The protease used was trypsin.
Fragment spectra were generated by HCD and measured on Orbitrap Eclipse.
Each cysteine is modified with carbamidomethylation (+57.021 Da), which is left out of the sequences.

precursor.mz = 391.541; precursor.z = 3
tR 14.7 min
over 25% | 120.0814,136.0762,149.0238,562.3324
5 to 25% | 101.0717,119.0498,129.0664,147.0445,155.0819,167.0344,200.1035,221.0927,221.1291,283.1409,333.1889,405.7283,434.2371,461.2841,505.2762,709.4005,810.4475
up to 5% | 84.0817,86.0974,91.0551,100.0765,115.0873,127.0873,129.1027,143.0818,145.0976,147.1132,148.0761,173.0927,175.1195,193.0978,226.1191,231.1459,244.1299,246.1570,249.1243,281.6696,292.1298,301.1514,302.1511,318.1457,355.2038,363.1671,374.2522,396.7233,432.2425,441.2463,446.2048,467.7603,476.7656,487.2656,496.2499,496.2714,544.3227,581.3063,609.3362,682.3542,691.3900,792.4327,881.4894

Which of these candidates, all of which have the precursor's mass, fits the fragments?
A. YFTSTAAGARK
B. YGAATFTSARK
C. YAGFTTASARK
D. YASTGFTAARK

B (YGAATFTSARK).

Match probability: 0.99
Interpreted peaks: 147.1132: y1, 374.2522: y3, 461.2841: y4, 231.1459: y4²⁺, 562.3324: y5, 281.6696: y5²⁺, 709.4005: y6, 355.2038: y6²⁺, 810.4475: y7, 405.7283: y7²⁺, 881.4894: y8, 441.2463: y8²⁺, 476.7656: y9²⁺, 505.2762: y10²⁺, 221.0927: b2, 292.1298: b3, 363.1671: b4, 129.1027: y1-H2O, 544.3227: y5-H2O, 691.3900: y6-H2O, 792.4327: y7-H2O, 396.7233: y7-H2O²⁺, 432.2425: y8-H2O²⁺, 467.7603: y9-H2O²⁺, 496.2714: y10-H2O²⁺, 446.2048: b5-H2O, 193.0978: a2, 101.0717: int GA-CO, 115.0873: int AA-CO, 129.0664: int GA, 143.0818: int AA, 145.0976: int AT-CO, 155.0819: int AT-H2O, 173.0927: int AT, 200.1035: int GAA, 221.1291: int TF-CO, 226.1191: int AAT-H2O, 244.1299: int AAT, 249.1243: int TF, 301.1514: int GAAT, 84.0817: K-NH3 immonium, 120.0814: F immonium, 136.0762: Y immonium